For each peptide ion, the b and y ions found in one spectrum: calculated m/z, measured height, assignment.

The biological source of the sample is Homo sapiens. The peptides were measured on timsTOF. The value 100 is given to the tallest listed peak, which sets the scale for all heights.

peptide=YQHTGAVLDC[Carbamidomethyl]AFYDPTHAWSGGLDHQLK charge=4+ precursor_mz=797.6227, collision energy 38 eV
<peaks>
292.1292  18.0 "b2"
388.2554  7.5 "y3"
429.1881  23.5 "b3"
435.7271  14.2 "b8++"
493.2405  23.3 "b9++"
525.3143  26.4 "y4"
530.2358  9.5 "b4"
570.7935  28.4 "y10++"
573.2559  19.7 "b10++"
587.2573  31.9 "b5"
608.7744  27.3 "b11++"
640.3413  11.3 "y5"
658.2944  53.2 "b6"
674.8415  36.8 "y12++"
725.3653  16.6 "y13++"
753.4254  11.5 "y6"
757.3628  68.3 "b7"
763.8403  22.8 "b13++"
773.8917  29.7 "y14++"
810.4468  18.6 "y7"
831.4052  43.7 "y15++"
867.4683  37.3 "y8"
870.4468  41.5 "b8"
912.9368  78.5 "y16++"
954.5003  18.4 "y9"
985.4738  34.8 "b9"
986.4710  100.0 "y17++"
1021.9896  35.3 "y18++"
1024.4520  19.1 "b18++"
1102.0049  26.8 "y19++"
1117.4917  8.2 "b19++"
1140.5796  13.3 "y10"
1145.5044  11.7 "b10"
1159.5184  19.5 "y20++"
1161.0077  9.8 "b20++"
1211.6167  7.8 "y11"
1216.0604  11.3 "y21++"
1216.5415  20.6 "b11"
1265.5946  8.4 "y22++"
1332.0846  5.5 "b24++"
1348.6757  8.0 "y12"
1363.6100  16.6 "b12"
</peaks>

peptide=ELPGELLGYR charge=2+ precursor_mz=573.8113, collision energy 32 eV
<peaks>
338.1823  100.0 "y2"
395.2037  47.5 "y3"
397.2082  74.6 "b4"
508.2878  53.4 "y4"
621.3719  53.4 "y5"
750.4145  37.3 "y6"
752.4189  55.9 "b7"
807.4359  98.3 "y7"
904.4887  55.9 "y8"
</peaks>

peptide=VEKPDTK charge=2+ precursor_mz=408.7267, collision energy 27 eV
<peaks>
248.1605  43.6 "y2"
363.1874  44.4 "y3"
460.2402  100.0 "y4"
569.2930  23.2 "b5"
588.3351  45.2 "y5"
717.3777  43.6 "y6"
</peaks>

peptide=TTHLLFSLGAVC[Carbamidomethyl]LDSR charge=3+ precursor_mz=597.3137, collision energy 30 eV
<peaks>
340.1616  14.1 "b3"
377.1779  43.2 "y3"
453.2456  100.0 "b4"
490.2620  29.2 "y4"
566.3297  34.7 "b5"
650.2927  59.8 "y5"
713.3981  20.6 "b6"
749.3610  68.4 "y6"
800.4301  38.7 "b7"
820.3982  16.6 "y7"
877.4196  26.6 "y8"
970.5356  23.6 "b9"
990.5037  5.0 "y9"
1041.5728  19.6 "b10"
</peaks>

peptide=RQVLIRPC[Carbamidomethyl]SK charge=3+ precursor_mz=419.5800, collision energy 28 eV
<peaks>
285.1670  57.3 "b2"
305.7054  54.8 "b5++"
383.7560  36.9 "b6++"
384.2354  100.0 "b3"
394.1755  22.4 "y3"
491.2282  36.1 "y4"
497.3195  43.2 "b4"
512.2977  38.2 "b8++"
555.8137  36.5 "b9++"
610.4035  90.9 "b5"
647.3293  20.8 "y5"
760.4134  23.7 "y6"
863.5574  14.1 "b7"
873.4975  26.6 "y7"
972.5659  22.0 "y8"
1100.6245  17.4 "y9"
</peaks>